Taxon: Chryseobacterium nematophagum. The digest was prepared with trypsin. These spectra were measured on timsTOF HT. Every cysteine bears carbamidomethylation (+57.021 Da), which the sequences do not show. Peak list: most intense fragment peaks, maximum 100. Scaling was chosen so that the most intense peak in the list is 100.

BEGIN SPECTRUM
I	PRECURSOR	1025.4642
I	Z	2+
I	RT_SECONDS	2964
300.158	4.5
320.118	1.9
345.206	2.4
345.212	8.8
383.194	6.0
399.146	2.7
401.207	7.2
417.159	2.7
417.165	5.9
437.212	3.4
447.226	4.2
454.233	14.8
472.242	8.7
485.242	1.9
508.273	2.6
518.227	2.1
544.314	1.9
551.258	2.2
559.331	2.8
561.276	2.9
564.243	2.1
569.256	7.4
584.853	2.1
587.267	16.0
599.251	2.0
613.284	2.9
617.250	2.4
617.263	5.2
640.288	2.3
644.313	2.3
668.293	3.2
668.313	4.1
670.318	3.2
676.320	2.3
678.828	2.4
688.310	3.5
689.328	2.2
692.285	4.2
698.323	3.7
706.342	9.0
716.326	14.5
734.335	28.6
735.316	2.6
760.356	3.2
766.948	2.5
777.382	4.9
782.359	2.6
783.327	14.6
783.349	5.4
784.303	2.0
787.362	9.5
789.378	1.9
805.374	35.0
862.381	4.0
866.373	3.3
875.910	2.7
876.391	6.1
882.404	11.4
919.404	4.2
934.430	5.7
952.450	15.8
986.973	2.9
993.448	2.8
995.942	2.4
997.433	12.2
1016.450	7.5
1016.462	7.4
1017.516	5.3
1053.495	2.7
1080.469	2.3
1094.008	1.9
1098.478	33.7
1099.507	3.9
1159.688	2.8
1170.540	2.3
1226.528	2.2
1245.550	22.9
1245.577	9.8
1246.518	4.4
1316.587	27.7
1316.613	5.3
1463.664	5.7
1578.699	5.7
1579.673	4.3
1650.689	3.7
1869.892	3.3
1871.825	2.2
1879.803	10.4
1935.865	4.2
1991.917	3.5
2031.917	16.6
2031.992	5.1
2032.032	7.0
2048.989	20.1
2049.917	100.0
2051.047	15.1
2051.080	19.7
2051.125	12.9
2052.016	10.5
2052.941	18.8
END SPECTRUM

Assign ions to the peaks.
y3 +TPK (345.212), y4 +Y (508.273), y5 +C (668.313), y6 +D (783.327), y7 +V (882.404), y8 +D (997.433), y9 +T (1098.478), y10 +F (1245.550), y11 +A (1316.587), y12 +F (1463.664), y13 +D (1578.699), y16 +ETA (1879.803), b3 +GIE (300.158), b4 +T (401.207), b5 +A (472.242), b6 +D (587.267), b7 +F (734.335), b8 +A (805.374), b9 +F (952.450), b10 +T (1053.495), y9-H2O (1080.469), b4-H2O (383.194), b5-H2O (454.233), b6-H2O (569.256), b7-H2O (716.326), b8-H2O (787.362), b9-H2O (934.430), a7 (706.342), a8 (777.382), p-H2O(2+) (1016.450), p (2049.917), internal ETAD (417.165)

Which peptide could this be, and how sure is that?
- GIETADFAFTDVDCYTPK - 99%

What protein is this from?
Protein glutaminase domain-containing protein (D1632_06030, A0A3M7LAZ4), residues 155 to 172.

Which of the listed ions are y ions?
y3, y4, y5, y6, y7, y8, y9, y10, y11, y12, y13 and y16.